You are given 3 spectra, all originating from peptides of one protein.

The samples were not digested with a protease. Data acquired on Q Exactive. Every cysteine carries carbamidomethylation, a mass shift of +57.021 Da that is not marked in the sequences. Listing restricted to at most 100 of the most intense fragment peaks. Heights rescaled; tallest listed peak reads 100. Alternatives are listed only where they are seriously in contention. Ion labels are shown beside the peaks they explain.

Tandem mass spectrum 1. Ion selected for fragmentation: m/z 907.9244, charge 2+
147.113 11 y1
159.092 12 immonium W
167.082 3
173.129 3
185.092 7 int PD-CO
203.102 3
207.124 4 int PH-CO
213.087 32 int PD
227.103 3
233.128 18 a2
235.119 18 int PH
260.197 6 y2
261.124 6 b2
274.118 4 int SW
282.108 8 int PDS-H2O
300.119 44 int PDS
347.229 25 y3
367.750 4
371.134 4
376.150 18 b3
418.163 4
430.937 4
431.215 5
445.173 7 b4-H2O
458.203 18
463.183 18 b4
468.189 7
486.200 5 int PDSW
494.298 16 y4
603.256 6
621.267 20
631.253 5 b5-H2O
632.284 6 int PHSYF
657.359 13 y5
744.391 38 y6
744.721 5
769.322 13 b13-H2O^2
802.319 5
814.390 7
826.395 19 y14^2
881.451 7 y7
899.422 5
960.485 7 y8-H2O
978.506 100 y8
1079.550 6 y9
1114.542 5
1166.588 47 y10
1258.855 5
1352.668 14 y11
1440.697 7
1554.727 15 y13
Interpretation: YPDSWSTPHSYFSLK - high, 99%

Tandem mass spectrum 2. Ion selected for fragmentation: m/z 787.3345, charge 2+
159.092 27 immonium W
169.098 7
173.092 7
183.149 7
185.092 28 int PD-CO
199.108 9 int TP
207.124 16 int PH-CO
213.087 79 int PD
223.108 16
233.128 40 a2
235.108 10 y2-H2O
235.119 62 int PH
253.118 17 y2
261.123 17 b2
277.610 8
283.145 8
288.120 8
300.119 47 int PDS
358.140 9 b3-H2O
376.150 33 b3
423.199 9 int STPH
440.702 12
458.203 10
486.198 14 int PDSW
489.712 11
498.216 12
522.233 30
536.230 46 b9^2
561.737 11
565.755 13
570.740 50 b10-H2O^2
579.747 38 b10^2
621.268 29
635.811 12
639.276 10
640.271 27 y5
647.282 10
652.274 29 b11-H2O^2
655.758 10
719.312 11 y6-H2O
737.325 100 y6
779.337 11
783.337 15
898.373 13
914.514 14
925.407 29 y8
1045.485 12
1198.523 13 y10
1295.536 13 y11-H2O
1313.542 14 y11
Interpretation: YPDSWSTPHSYFS - high, 99%

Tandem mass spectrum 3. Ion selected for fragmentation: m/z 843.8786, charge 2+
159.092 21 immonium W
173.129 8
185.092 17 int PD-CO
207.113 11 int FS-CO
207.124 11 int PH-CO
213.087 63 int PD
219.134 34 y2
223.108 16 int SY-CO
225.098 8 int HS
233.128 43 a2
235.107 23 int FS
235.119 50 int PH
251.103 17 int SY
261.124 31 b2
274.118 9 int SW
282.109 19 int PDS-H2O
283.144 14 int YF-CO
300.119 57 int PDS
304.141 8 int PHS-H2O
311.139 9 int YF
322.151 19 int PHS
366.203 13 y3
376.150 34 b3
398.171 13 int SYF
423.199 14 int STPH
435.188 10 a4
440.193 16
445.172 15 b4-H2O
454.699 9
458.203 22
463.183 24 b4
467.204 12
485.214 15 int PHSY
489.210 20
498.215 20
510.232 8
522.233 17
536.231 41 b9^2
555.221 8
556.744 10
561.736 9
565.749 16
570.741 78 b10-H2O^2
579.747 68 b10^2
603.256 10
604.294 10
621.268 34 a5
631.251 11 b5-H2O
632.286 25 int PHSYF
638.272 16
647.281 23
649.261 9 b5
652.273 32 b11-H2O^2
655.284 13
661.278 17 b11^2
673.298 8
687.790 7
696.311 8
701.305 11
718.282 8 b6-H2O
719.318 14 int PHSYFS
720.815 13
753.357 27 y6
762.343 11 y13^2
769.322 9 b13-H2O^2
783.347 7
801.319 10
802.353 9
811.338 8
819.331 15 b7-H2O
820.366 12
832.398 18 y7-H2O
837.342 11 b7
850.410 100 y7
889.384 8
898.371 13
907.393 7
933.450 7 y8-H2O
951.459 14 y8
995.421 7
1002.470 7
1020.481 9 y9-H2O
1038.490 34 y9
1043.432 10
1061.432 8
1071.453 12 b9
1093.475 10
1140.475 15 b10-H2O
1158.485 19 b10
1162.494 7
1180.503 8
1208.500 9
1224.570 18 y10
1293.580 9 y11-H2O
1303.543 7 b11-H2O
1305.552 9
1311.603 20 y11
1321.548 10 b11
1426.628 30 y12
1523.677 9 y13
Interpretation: YPDSWSTPHSYFSL - high, 99%

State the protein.
Interleukin-12 subunit beta (Il12b, P43432, Mus musculus).

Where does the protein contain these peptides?
YPDSWSTPHSYFS (255-267), YPDSWSTPHSYFSL (255-268), YPDSWSTPHSYFSLK (255-269).

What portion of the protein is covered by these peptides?
They cover 4% of the protein, 15 of its 335 residues.